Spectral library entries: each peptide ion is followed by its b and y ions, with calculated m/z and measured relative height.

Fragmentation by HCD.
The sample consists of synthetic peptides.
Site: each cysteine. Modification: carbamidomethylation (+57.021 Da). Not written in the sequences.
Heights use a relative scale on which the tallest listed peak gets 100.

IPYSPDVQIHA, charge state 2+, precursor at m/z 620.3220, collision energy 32
    (211.144; 30) [b2+]
    (227.114; 56) [y2+]
    (340.198; 14) [y3+]
    (374.207; 8) [b3+]
    (390.206; 22) [y7++]
    (433.722; 9) [y8++]
    (461.239; 16) [b4+]
    (468.257; 11) [y4+]
    (563.780; 89) [y10++]
    (567.325; 21) [y5+]
    (575.798; 4) [b10++]
    (673.319; 4) [b6+]
    (682.352; 10) [y6+]
    (772.388; 3) [b7+]
    (779.405; 100) [y7+]
    (866.437; 95) [y8+]
    (900.446; 20) [b8+]
    (1013.530; 7) [b9+]
    (1029.500; 64) [y9+]
    (1126.553; 21) [y10+]

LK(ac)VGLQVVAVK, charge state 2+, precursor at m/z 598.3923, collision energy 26
    (147.113; 5) [y1+]
    (246.181; 4) [y2+]
    (284.197; 75) [b2+]
    (317.218; 8) [y3+]
    (383.265; 22) [b3+]
    (416.287; 5) [y4+]
    (440.287; 6) [b4+]
    (456.797; 1) [y9++]
    (475.805; 2) [b9++]
    (515.355; 3) [y5+]
    (541.850; 16) [y10++]
    (553.371; 2) [b5+]
    (643.414; 6) [y6+]
    (681.429; 2) [b6+]
    (756.498; 4) [y7+]
    (780.498; 4) [b7+]
    (813.519; 59) [y8+]
    (879.566; 2) [b8+]
    (912.588; 100) [y9+]
    (950.603; 3) [b9+]
    (1049.672; 2) [b10+]
    (1082.693; 2) [y10+]

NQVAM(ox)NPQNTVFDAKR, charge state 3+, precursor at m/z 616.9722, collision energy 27
    (175.119; 8) [y1+]
    (243.109; 95) [b2+]
    (303.214; 2) [y2+]
    (318.677; 4) [y5++]
    (342.177; 35) [b3+]
    (368.211; 3) [y6++]
    (374.251; 10) [y3+]
    (413.214; 6) [b4+]
    (418.735; 3) [y7++]
    (475.756; 5) [y8++]
    (489.278; 7) [y4+]
    (539.786; 2) [y9++]
    (560.250; 5) [b5+]
    (588.312; 44) [y10++]
    (636.346; 36) [y5+]
    (645.333; 26) [y11++]
    (674.293; 10) [b6+]
    (718.851; 26) [y12++]
    (735.415; 15) [y6+]
    (754.370; 100) [y13++]
    (771.345; 1) [b7+]
    (803.904; 98) [y14++]
    (836.462; 12) [y7+]
    (867.933; 1) [y15++]
    (899.404; 1) [b8+]
    (950.505; 19) [y8+]
    (1078.564; 2) [y9+]
    (1175.617; 12) [y10+]
    (1289.660; 3) [y11+]

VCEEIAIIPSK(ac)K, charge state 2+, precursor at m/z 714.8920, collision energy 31
    (147.113; 1) [y1+]
    (260.106; 23) [b2+]
    (317.218; 8) [y2+]
    (389.149; 11) [b3+]
    (404.250; 5) [y3+]
    (501.303; 100) [y4+]
    (518.192; 14) [b4+]
    (614.387; 26) [y5+]
    (631.276; 4) [b5+]
    (702.313; 9) [b6+]
    (727.471; 16) [y6+]
    (798.508; 37) [y7+]
    (815.397; 4) [b7+]
    (911.592; 15) [y8+]
    (1040.635; 10) [y9+]
    (1169.678; 16) [y10+]
    (1329.708; 1) [y11+]

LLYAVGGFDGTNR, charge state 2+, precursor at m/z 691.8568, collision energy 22
    (175.119; 1) [y1+]
    (227.175; 26) [b2+]
    (289.162; 2) [y2+]
    (390.239; 23) [b3+]
    (461.276; 35) [b4+]
    (461.723; 6) [y9++]
    (497.241; 2) [y10++]
    (560.344; 31) [b5+]
    (562.258; 9) [y5+]
    (578.773; 47) [y11++]
    (617.366; 9) [b6+]
    (635.315; 4) [y12++]
    (674.387; 3) [b7+]
    (709.326; 7) [y6+]
    (766.348; 24) [y7+]
    (821.456; 2) [b8+]
    (823.369; 100) [y8+]
    (922.438; 31) [y9+]
    (936.483; 1) [b9+]
    (993.475; 20) [y10+]
    (1156.538; 16) [y11+]

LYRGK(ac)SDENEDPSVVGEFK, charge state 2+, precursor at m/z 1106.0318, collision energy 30
    (147.113; 4) [y1+]
    (294.181; 17) [y2+]
    (423.224; 2) [y3+]
    (433.256; 2) [b3+]
    (480.245; 20) [y4+]
    (579.314; 15) [y5+]
    (660.383; 2) [b5+]
    (675.315; 5) [y12++]
    (678.382; 3) [y6+]
    (747.415; 2) [b6+]
    (765.414; 2) [y7+]
    (767.344; 4) [b13++]
    (816.879; 2) [b14++]
    (862.467; 59) [y8+]
    (866.413; 2) [b15++]
    (959.445; 3) [b17++]
    (977.494; 3) [y9+]
    (991.484; 4) [b8+]
    (1106.536; 100) [y10+]
    (1220.579; 2) [y11+]
    (1234.570; 6) [b10+]
    (1349.597; 62) [b11+]
    (1533.682; 3) [b13+]
    (1632.750; 5) [b14+]
    (1731.818; 4) [b15+]
    (1788.840; 2) [b16+]
    (1917.882; 3) [b17+]

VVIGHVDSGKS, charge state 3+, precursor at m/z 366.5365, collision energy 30
    (106.050; 23) [y1+]
    (199.144; 46) [b2+]
    (234.145; 25) [y2+]
    (291.166; 21) [y3+]
    (365.180; 77) [y7++]
    (378.198; 45) [y4+]
    (393.691; 100) [y8++]
    (450.233; 60) [y9++]
    (493.225; 47) [y5+]
    (499.767; 10) [y10++]
    (506.309; 9) [b5+]
    (592.294; 58) [y6+]
    (729.353; 16) [y7+]
    (786.374; 63) [y8+]
    (899.458; 6) [y9+]

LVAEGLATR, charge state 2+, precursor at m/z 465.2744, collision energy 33
    (175.119; 4) [y1+]
    (213.160; 19) [b2+]
    (276.167; 2) [y2+]
    (284.197; 3) [b3+]
    (347.204; 4) [y3+]
    (460.288; 2) [y4+]
    (517.309; 25) [y5+]
    (646.352; 18) [y6+]
    (717.389; 100) [y7+]
    (816.457; 11) [y8+]

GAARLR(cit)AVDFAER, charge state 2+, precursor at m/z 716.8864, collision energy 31
    (175.119; 42) [y1+]
    (200.103; 1) [b3+]
    (304.162; 2) [y2+]
    (356.204; 8) [b4+]
    (375.199; 2) [y3+]
    (456.257; 1) [b9++]
    (522.267; 100) [y4+]
    (626.373; 3) [b6+]
    (637.294; 7) [y5+]
    (736.362; 6) [y6+]
    (796.479; 5) [b8+]
    (807.400; 18) [y7+]
    (911.506; 56) [b9+]
    (1058.574; 5) [b10+]
    (1077.569; 4) [y9+]
    (1129.611; 4) [b11+]
    (1258.654; 13) [b12+]

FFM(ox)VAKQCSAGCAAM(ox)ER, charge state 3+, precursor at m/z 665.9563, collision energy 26
    (175.119; 5) [y1+]
    (295.144; 22) [b2+]
    (304.162; 3) [y2+]
    (377.155; 11) [y6++]
    (405.665; 10) [y7++]
    (441.184; 3) [y8++]
    (442.180; 29) [b3+]
    (451.197; 8) [y3+]
    (514.738; 3) [b8++]
    (522.234; 23) [y4+]
    (541.248; 10) [b4+]
    (558.254; 5) [b9++]
    (564.715; 1) [y10++]
    (593.271; 30) [y5+]
    (593.773; 3) [b10++]
    (612.285; 10) [b5+]
    (622.284; 5) [b11++]
    (692.792; 21) [y12++]
    (728.310; 45) [y13++]
    (753.302; 21) [y6+]
    (777.845; 62) [y14++]
    (810.323; 53) [y7+]
    (851.362; 100) [y15++]
    (868.439; 3) [b7+]
    (881.360; 21) [y8+]
    (924.897; 8) [y16++]
    (968.392; 12) [y9+]
    (1128.423; 3) [y10+]